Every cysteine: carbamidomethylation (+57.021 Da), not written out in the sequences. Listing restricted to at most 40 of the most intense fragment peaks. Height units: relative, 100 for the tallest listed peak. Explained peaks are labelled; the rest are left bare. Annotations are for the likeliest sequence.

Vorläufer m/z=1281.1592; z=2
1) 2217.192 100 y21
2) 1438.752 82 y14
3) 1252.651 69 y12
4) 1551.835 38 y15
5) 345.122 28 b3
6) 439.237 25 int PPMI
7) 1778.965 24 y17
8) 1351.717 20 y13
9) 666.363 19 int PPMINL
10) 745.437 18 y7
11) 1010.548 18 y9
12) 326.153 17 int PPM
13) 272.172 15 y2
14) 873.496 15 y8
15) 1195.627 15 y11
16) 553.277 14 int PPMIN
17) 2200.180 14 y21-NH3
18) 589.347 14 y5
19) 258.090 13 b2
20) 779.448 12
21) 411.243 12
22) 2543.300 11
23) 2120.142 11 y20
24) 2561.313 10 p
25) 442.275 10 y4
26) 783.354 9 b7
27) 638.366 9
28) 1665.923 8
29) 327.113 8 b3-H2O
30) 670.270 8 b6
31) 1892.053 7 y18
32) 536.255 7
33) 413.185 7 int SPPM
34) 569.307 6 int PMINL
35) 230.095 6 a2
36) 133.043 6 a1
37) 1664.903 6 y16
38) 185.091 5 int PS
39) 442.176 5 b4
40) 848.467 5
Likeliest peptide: CPSPPMINLISVGGQHQGVFGLPR - very high, 99%
Modified residues: only the fixed ones | Intensity explained: 91% | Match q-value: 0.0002 | Measured neutral mass: 2560.304 Da | Order not fixed by the main ion series: C1-P2, P5-M6, G14-Q15, G18-V19, G21-L22, P23-R24

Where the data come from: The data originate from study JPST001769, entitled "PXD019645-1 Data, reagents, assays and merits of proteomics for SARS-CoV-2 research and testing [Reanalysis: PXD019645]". Proteins were proteolysed with trypsin. Instrument of acquisition: Orbitrap Fusion Lumos.